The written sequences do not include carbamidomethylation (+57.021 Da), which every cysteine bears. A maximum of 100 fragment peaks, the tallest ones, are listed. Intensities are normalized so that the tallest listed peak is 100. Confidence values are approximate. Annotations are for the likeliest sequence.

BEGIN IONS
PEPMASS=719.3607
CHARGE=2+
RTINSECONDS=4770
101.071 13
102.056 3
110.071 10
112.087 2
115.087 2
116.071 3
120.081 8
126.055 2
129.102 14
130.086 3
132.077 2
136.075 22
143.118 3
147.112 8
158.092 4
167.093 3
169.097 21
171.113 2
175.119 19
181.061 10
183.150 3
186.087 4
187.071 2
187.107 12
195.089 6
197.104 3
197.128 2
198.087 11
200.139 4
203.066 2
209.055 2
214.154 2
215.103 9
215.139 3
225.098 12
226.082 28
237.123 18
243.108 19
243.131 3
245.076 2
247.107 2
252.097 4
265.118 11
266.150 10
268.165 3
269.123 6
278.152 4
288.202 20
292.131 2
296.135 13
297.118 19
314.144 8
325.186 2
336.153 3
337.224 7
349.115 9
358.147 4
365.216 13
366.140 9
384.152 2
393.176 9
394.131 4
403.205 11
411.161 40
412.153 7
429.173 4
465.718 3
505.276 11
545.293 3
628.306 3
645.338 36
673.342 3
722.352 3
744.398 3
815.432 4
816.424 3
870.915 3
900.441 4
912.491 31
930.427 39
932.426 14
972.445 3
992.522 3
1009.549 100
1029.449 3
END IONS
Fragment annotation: a1 at 101.071, imm(E) at 102.056, imm(R-NH3) at 112.087, internal AV-CO at 143.118, y1-NH3 at 158.092, internal PA at 169.097, internal AV at 171.113, y1 at 175.119, internal NA at 186.087, internal AD at 187.071, internal VP at 197.128, internal EI-CO at 215.139, b2-H2O at 225.098, b2-NH3 at 226.082, b2 at 243.108, internal EI at 243.131, internal PPA at 266.150, internal PAV at 268.165, y2 at 288.202, b3-H2O at 296.135, b3-NH3 at 297.118, b3 at 314.144, internal PPAV at 365.216, b4-H2O at 411.161, b4-NH3 at 412.153, b4 at 429.173, y9^2 at 505.276, y5-NH3 at 628.306, y5 at 645.338, y6 at 744.398, y7 at 815.432, y8 at 912.491, y9-NH3 at 992.522, y9 at 1009.549
Sequence: QNADPPAVPMEIR (confidence 99%)
Formula: C61H100N18O20S; Calculated mass: 1436.7082 Da; Mass error: -0.9 ppm; Intensity explained: 59%; Residues the ladder does not order: Q1-N2, P9-E11

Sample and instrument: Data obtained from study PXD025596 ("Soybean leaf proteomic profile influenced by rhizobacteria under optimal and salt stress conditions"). The sample comes from Glycine max. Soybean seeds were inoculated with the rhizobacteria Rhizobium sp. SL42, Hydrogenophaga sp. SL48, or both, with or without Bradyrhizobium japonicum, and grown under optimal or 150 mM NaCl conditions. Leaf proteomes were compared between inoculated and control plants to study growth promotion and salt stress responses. For digestion, trypsin was used. Source instrument: Q Exactive HF.